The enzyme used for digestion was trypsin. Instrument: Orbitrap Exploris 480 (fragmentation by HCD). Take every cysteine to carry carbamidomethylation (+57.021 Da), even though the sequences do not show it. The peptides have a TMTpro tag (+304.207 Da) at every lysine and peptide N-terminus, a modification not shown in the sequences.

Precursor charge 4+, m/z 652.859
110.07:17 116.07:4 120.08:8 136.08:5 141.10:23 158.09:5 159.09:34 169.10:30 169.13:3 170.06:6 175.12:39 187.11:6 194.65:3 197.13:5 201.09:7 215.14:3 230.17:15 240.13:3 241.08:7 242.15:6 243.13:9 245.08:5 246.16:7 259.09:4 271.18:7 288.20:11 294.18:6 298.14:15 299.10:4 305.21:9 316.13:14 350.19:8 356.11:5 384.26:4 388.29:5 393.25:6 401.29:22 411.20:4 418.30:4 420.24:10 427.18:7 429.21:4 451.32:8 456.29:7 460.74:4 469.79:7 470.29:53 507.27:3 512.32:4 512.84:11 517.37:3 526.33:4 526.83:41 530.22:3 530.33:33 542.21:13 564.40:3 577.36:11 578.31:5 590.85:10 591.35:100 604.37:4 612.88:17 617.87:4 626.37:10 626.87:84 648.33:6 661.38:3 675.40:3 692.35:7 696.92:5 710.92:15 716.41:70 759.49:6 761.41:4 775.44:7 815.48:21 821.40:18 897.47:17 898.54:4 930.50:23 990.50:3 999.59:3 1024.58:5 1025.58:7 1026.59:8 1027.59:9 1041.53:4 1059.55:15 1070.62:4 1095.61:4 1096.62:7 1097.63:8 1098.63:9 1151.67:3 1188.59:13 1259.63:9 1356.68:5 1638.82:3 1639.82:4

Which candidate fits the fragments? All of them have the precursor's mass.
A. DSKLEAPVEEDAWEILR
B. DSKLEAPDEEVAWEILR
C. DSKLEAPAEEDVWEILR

C, which is DSKLEAPAEEDVWEILR. Tally of matched b and y ions: 14 for A, 14 for B and 21 for C.

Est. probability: 99%
Fragment ions: 175.12 [y1]; 288.20 [y2]; 401.29 [y3]; 530.33 [y4]; 716.41 [y5]; 815.48 [y6]; 930.50 [y7]; 1059.55 [y8]; 1188.59 [y9]; 1259.63 [y10]; 1356.68 [y11]; 420.24 [b1]; 507.27 [b2]; 470.29 [b3++]; 526.83 [b4++]; 591.35 [b5++]; 626.87 [b6++]; 675.40 [b7++]; 710.92 [b8++]; 775.44 [b9++]; 897.47 [b11++]; 158.09 [y1-NH3]; 271.18 [y2-NH3]; 384.26 [y3-NH3]; 512.32 [y4-H2O]; 350.19 [y5-NH3++]; 1041.53 [y8-H2O]; 617.87 [b6-H2O++]; 141.10 [int AP-CO]; 169.10 [int AP]; 201.09 [int EA]; 215.14 [int LE-CO]; 240.13 [int APA]; 241.08 [int EE-H2O]; 243.13 [int LE]; 245.08 [int ED]; 259.09 [int EE]; 298.14 [int EAP]; 316.13 [int WE]; 411.20 [int WEI-H2O]; 427.18 [int PAEE]; 429.21 [int WEI]; 530.22 [int EDVW]; 542.21 [int PAEED]; 159.09 [Imm-W]; 305.21 [cleaved tag]